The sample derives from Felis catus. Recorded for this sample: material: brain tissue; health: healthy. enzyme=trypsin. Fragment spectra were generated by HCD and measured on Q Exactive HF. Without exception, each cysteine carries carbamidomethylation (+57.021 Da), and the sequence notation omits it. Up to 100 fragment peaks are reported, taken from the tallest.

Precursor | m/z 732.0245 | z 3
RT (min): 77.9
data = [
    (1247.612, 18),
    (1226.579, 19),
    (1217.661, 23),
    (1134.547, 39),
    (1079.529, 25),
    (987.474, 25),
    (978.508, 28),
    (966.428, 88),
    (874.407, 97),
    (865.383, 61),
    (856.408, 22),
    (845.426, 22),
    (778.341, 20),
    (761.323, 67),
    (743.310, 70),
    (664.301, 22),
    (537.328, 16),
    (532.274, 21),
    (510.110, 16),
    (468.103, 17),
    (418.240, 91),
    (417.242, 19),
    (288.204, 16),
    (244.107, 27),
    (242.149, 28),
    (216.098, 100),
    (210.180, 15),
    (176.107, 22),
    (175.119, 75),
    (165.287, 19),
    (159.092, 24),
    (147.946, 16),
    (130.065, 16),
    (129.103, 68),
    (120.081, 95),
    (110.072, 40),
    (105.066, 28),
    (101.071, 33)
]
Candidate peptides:
1) KACNDATLIQITSNMDSVGR (confidence 99%)
Molecular formula: C88H152N28O33S2 | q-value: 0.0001 | Protein: G protein subunit beta 4 (GNB4, A0ABI7Z5G8) | Residues: 23-42 | Protein's organism: Felis catus
Peak assignments:
101.071,imm(Q)
175.119,y1
242.149,int. IQ
418.240,y4
664.301,y6
743.310,b7-H2O
761.323,b7
778.341,y7
865.383,y8
874.407,b8
966.428,y9